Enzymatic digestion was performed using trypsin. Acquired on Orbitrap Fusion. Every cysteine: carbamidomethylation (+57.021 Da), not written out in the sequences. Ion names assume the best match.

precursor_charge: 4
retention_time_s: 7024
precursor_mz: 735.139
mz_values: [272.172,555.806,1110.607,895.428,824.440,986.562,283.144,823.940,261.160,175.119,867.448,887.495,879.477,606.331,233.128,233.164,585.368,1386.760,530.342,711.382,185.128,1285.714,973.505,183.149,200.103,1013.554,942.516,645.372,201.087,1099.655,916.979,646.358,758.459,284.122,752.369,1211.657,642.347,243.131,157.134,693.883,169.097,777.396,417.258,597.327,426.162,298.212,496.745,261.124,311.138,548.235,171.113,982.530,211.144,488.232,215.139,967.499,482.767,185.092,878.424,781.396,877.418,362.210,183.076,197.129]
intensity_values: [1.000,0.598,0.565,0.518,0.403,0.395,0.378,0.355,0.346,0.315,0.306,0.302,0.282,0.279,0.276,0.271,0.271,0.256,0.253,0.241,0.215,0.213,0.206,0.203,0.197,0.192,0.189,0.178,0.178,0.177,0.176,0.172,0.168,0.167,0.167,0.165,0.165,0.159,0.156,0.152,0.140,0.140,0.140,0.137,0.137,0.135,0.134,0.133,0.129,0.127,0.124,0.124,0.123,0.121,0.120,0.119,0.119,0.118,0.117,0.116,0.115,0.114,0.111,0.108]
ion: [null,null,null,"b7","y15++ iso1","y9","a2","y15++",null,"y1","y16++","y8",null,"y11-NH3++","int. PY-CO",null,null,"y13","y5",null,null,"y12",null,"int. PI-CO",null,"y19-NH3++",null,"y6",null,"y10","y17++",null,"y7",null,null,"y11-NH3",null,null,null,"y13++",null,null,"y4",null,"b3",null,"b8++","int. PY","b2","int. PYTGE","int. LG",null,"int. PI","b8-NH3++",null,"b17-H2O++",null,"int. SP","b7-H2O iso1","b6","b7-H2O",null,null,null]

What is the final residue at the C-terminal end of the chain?
Residue: arginine (R).

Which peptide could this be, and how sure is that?
FYDLNKNPIVSPYTGEIVELDLGKGR
Certainty: secure, 99%

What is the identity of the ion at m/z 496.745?
m/z 496.745, ion b8++, the first 8 residues (FYDLNKNP), charge 2+.

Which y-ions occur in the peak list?
y1, y4, y5, y6, y7, y8, y9, y10, y12, y13, y15, y16 and y17.